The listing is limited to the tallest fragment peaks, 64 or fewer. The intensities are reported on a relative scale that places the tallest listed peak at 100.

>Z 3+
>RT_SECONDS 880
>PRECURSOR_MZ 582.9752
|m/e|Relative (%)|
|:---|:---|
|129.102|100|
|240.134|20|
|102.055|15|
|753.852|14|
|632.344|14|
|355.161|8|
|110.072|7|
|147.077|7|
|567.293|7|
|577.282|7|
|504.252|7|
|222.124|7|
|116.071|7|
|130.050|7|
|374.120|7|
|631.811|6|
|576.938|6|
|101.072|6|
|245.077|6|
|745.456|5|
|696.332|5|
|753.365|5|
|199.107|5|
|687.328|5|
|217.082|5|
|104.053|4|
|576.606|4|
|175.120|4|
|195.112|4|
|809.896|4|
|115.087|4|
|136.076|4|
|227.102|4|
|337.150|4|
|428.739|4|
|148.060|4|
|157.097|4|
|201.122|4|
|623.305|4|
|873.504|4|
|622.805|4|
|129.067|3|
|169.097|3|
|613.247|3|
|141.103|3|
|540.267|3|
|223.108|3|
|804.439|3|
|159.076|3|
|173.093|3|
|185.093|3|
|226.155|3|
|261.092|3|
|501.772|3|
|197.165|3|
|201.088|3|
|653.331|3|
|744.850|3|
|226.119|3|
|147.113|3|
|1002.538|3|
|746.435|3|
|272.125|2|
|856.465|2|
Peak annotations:
E immonium: 102.06
Q immonium: 101.07
y12 2+: 753.37
M immonium: 104.05
y1: 175.12
y13 2+: 809.90
y6: 804.44
y10 2+: 653.33
y12-NH3 2+: 744.85
Potential peptides: {"KLAEKDEEMEQIKR": "highly likely"}
Modified residues: none
Calculated monoisotopic mass: 1745.8982 Da
Precursor mass error: +3.2 ppm
Share of listed intensity explained: 11%
Backbone bonds with an ion: 5 of 13
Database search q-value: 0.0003
Order not shown by the fragments: A3-E4, K5-E8, M9-K13

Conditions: The biological material was derived from Siniperca chuatsi. Sample conditions: material: fermented fish (Chouguiyu); treatment: spontaneous fermentation; time: 8 days fermentation; extract: peptide extract (0.01 M HCl, ethanol deproteinised). Undigested sample; no protease applied. Mass spectrometer: Q Exactive HF. Fragmentation method: HCD.